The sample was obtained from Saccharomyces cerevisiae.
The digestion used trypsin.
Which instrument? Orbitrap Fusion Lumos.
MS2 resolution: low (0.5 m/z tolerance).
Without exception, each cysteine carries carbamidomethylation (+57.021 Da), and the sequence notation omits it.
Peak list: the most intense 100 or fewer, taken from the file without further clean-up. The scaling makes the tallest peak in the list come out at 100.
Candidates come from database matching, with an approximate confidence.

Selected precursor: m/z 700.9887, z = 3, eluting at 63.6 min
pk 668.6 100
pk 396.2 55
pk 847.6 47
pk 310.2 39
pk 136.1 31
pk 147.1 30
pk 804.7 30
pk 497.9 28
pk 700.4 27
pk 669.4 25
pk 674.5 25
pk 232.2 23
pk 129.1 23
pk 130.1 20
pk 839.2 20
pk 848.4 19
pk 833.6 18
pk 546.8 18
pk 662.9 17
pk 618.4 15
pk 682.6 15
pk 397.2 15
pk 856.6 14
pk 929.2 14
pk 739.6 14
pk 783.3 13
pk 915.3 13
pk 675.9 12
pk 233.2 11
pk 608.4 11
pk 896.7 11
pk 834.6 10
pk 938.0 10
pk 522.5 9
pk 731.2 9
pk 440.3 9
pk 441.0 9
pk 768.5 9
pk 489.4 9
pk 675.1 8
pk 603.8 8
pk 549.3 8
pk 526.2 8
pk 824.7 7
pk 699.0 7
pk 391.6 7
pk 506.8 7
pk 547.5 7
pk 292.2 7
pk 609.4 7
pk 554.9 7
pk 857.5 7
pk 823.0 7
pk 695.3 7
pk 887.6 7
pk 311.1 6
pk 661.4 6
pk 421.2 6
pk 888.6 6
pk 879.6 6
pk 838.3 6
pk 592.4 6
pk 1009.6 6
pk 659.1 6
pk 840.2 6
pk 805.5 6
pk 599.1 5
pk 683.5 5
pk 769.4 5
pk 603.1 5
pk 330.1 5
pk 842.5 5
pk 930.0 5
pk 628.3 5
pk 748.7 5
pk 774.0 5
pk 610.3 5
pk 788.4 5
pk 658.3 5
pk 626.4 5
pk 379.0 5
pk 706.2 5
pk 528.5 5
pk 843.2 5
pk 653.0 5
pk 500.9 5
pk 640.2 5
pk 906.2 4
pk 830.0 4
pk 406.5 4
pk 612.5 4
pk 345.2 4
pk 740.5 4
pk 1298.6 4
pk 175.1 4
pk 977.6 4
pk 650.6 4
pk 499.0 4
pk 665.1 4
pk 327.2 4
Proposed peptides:
1) RLGS(ph)PDRDDIQQNSEYK (prob. 0.99)
PTMs: phosphorylation on S4 | Molecular formula: C83H134N27O35P | Calculated mass: 2099.9273 Da | Precursor error: +8.1 ppm | Cleavages seen: 10 of 16 | Protein match: Elongator complex protein 4 (ELP4, Q02884) | Residues: 219-235 | Protein's organism: Saccharomyces cerevisiae | Observed mass: 2099.944 Da
Peak identities:
129.1,a1 or y1-H2O
136.1,imm(Y)
147.1,y1
310.2,y2
327.2,b3
396.2,b4-H3PO4
397.2,b4-H3PO4 isotope
421.2,y3-H2O
440.3,b8-H3PO4 2+
489.4,b8 2+
497.9,b9-H3PO4 2+
522.5,b14-H3PO4 3+
526.2,y4
546.8,b9 2+
608.4,b6-H3PO4
618.4,b11-H3PO4 2+
640.2,y5
668.6,precursor-H3PO4 3+
682.6,b12-H3PO4 2+
706.2,b6
731.2,b12 2+
739.6,b13-H3PO4 2+
768.5,y6
769.4,y6 isotope
783.3,b14-H3PO4 2+
788.4,b13 2+
804.7,y13 2+
839.2,y14-H3PO4 2+
847.6,b15-H3PO4 2+
896.7,b15 2+
929.2,b16-H3PO4 2+
1009.6,y8